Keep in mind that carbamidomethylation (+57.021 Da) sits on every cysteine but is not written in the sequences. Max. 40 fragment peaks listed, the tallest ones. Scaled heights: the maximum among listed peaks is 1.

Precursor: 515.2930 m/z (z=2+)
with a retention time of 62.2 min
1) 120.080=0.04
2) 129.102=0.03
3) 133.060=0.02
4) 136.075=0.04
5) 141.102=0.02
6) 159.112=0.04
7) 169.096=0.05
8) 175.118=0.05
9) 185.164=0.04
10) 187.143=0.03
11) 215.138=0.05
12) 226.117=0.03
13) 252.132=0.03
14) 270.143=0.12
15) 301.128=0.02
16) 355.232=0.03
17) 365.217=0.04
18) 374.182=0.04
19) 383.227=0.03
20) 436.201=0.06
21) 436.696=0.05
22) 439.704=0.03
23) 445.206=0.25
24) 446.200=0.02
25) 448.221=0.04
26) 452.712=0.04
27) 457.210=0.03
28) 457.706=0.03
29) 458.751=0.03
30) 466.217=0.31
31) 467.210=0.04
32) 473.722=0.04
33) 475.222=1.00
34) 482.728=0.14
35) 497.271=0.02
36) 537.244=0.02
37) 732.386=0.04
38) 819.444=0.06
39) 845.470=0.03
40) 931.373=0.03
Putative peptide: LPGALAFGQR (probable)
Modified residues: none; Mass error: -5.1 ppm; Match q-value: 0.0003; Observed mass: 1028.571 Da; Stretches of unproven order: G3-Q9
Ion assignments:
- 120.080: immonium F
- 175.118: y_1
- 458.751: y_9++
- 819.444: y_8

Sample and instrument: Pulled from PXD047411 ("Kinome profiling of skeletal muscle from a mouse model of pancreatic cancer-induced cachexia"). Taxonomy: Mus musculus. Protease used: trypsin. Fragmentation by HCD; spectra measured on Q Exactive HF.